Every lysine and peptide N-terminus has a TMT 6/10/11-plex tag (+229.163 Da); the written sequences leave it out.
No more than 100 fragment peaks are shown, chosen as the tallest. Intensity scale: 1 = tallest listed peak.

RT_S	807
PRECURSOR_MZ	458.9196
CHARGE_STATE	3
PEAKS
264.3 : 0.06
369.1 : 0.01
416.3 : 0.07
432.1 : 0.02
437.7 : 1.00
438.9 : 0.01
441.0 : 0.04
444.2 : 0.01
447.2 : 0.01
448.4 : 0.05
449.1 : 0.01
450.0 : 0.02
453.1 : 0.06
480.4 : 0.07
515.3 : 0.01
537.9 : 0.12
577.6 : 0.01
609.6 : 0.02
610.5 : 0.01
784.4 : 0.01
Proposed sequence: ADVM(ox)ADRVPR
Probability correct: 0.90
Modifications: oxidation on M4
Elemental formula: C54[13C]4H100N17[15N]O18S
Calculated mass: 1373.7288 Da
Error: +5.9 ppm
Matched intensity: 22%
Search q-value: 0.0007
Measured neutral mass: 1373.737 Da
Residues whose order the peaks leave open: V3-D6, R7-R10
Fragment assignments: 537.9 y9++ | 416.3 b2 | 480.4 y8++ | 453.1 precursor-H2O+++ | 264.3 y4++

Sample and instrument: organism=Homo sapiens. The study examines which biological processes MYDGF regulates in lung cells, following its identification as a candidate regulator in EGFR wild-type lung adenocarcinoma. Cells from a normal lung fibroblast line, an EGFR wild-type and an EGFR-mutant adenocarcinoma line were treated with control or MYDGF siRNA and compared by TMT 6-plex proteomics. All six runs are strong cation exchange fractions of one pooled TMT mix. Peptides were generated by digestion with trypsin. Acquisition details: instrument Orbitrap Fusion Lumos, fragmentation CID. Fragment m/z values are accurate only to about 0.5.